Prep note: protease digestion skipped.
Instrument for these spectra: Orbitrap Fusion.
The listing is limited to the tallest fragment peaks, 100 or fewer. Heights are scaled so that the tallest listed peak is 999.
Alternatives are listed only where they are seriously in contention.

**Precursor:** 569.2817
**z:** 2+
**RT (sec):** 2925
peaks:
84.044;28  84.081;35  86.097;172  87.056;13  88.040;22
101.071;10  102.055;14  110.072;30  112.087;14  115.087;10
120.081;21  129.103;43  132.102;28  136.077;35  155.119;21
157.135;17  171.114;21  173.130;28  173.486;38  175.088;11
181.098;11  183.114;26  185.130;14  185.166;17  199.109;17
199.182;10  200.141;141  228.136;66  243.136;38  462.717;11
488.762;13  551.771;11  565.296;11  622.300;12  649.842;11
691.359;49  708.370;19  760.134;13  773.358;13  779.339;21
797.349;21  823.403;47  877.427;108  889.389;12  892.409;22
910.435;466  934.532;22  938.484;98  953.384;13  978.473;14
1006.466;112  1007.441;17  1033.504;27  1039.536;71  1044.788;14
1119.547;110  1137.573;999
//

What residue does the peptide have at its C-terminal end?
Leucine or isoleucine, i.e. L/I.

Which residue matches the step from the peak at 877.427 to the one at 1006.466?
It works out to 129.039, which fits glutamate (E) (residue mass 129.043).

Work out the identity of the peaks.
immonium E-H2O at 84.044, immonium L/I at 86.097, a1 at 87.056, immonium D at 88.040, immonium Q at 101.071, immonium E at 102.055, immonium R-NH3 at 112.087, y1 at 132.102, immonium Y at 136.077, a2 at 200.141, b2 at 228.136, y2-H2O at 243.136, y5 at 708.370, y6 at 823.403, b7 at 877.427, y7 at 910.435, a8 at 978.473, b8 at 1006.466

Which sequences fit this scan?
NLSDRYQEL
Reliability: very strong, 99%
Runners-up: none found